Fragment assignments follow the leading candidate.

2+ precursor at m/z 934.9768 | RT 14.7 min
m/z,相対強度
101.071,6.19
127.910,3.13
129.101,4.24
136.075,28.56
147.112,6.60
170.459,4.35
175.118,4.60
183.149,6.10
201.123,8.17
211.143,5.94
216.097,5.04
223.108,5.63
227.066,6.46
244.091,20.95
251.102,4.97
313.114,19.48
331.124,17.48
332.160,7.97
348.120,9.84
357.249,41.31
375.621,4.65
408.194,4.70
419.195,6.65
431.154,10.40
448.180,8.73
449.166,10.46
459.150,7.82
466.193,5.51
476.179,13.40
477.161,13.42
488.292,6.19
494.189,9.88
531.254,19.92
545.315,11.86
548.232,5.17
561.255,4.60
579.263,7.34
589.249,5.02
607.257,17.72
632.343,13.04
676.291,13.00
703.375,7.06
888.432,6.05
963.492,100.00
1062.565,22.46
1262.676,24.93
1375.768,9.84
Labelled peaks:
| m/z | ion |
|---|---|
| 147.112 | y1+ +K |
| 357.249 | y3+ +PI |
| 488.292 | y4+ +M |
| 545.315 | y5+ +G |
| 632.343 | y6+ +S |
| 703.375 | y7+ +A |
| 963.492 | y9+ +PY |
| 1062.565 | y10+ +V |
| 1262.676 | y12+ +SL |
| 1375.768 | y13+ +I |
| 244.091 | b2+ +QD |
| 331.124 | b3+ +S |
| 494.189 | b4+ +Y |
| 129.101 | y1-H2O+ |
| 227.066 | b2-NH3+ |
| 313.114 | b3-H2O+ |
| 476.179 | b4-H2O+ |
| 477.161 | b4-NH3+ |
| 676.291 | b6-H2O+ |
| 888.432 | b8-H2O+ |
| 101.071 | a1+ |
| 216.097 | a2+ |
| 466.193 | a4+ |
| 183.149 | int. PI-CO |
| 201.123 | int. IS |
| 211.143 | int. PI |
| 223.108 | int. SY-CO |
| 251.102 | int. SY |
| 332.160 | int. PYA |
| 419.195 | int. PYAS |
| 607.257 | int. PYASGM |
| 136.075 | immonium Y |
Suggested sequence: QDSYISLVPYASGMPIK (almost certain, 99%)
Modifications: none; Formula: C85H133N19O26S; Calculated monoisotopic mass: 1867.9390 Da; Matched intensity: 81%; Cleavages seen: 12 of 16; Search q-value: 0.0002; Measured neutral mass: 1867.939 Da

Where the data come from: Cleaved with trypsin. The experiment used Orbitrap Fusion Lumos as its mass spectrometer.